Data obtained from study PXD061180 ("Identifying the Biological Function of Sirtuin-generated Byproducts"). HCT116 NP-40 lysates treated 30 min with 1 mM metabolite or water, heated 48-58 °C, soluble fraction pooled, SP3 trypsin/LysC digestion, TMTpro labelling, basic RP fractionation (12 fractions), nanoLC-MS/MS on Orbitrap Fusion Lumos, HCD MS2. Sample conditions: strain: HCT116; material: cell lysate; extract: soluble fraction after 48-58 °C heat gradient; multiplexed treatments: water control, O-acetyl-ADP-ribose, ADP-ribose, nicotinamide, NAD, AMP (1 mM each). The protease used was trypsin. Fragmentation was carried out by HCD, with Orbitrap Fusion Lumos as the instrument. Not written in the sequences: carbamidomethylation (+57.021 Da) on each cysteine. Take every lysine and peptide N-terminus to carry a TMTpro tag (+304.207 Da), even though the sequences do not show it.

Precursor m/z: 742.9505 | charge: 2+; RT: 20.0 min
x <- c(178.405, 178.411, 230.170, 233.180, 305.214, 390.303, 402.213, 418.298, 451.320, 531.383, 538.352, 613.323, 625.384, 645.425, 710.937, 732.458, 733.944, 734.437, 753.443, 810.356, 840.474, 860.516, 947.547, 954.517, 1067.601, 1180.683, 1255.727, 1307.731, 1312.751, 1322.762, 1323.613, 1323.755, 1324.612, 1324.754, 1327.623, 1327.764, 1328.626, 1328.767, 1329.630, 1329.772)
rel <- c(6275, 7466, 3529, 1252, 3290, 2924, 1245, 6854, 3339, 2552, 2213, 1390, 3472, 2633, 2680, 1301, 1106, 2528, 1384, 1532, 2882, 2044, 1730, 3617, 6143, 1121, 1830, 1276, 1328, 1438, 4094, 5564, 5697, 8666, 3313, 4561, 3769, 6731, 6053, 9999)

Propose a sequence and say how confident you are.
ILNSQSSK [0.99]

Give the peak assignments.
305.214 -> tag ion; 390.303 -> a1; 418.298 -> b1; 451.320 -> y1; 531.383 -> b2; 538.352 -> y2; 625.384 -> y3; 645.425 -> b3; 732.458 -> b4; 733.944 -> precursor-H2O^2; 734.437 -> precursor-NH3^2; 753.443 -> y4; 840.474 -> y5; 860.516 -> b5; 947.547 -> b6; 954.517 -> y6; 1067.601 -> y7

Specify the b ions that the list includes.
b1, b2, b3, b4, b5 and b6.